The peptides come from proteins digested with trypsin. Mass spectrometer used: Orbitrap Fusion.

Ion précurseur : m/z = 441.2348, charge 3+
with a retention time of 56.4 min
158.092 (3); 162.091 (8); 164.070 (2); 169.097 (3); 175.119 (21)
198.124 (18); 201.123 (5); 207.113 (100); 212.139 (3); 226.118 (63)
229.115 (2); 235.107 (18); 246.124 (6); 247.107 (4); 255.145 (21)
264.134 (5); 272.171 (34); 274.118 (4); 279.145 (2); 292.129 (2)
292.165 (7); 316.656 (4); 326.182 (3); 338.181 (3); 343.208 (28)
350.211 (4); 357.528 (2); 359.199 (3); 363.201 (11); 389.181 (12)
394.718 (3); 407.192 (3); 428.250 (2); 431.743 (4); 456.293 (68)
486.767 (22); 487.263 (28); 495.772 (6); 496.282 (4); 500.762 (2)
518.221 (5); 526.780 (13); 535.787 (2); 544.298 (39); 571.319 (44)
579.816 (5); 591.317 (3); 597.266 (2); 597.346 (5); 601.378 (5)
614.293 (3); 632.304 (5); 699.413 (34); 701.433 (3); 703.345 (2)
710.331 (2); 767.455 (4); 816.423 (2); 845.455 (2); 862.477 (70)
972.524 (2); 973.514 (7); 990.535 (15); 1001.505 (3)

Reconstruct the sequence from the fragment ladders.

The precursor m/z of 441.2348 at charge 3+ translates to a neutral mass of 1320.683 Da.

y ions, from the C-terminus, starting at water plus a proton (19.018):
y1 175.119: +156.101 = R
y2 272.171: +97.052 = P
y3 343.208: +71.037 = A
y4 456.293: +113.085 = L/I
y5 571.319: +115.026 = D
y6 699.413: +128.094 = K
y7 862.477: +163.064 = Y
y8 990.535: +128.058 = Q
Difference between MH+ and the last y ion: 331.15 = an open gap

From these steps alone: <331.15>QYKDLAPR. Leu and Ile weigh the same, so both are written L.

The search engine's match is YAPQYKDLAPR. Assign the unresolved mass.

331.15: YAP, 331.153 by calculation
Whole peptide: calculated 1320.683 Da, measured 1320.683.

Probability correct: 0.99
Fragment annotation: 175.119 -> y1 | 272.171 -> y2 | 343.208 -> y3 | 456.293 -> y4 | 571.319 -> y5 | 699.413 -> y6 | 350.211 -> y6^2 | 862.477 -> y7 | 431.743 -> y7^2 | 990.535 -> y8 | 495.772 -> y8^2 | 544.298 -> y9^2 | 363.201 -> y9^3 | 579.816 -> y10^2 | 235.107 -> b2 | 158.092 -> y1-17 | 255.145 -> y2-17 | 326.182 -> y3-17 | 845.455 -> y7-17 | 972.524 -> y8-18 | 973.514 -> y8-17 | 486.767 -> y8-18^2 | 487.263 -> y8-17^2 | 535.787 -> y9-17^2 | 207.113 -> a2 | 169.097 -> AP internal | 198.124 -> PQ-28 internal | 226.118 -> PQ internal | 264.134 -> QY-28 internal | 292.129 -> QY internal | 292.165 -> YK internal | 389.181 -> PQY internal | 407.192 -> YKD internal | 428.250 -> KDLA internal | 632.304 -> PQYKD internal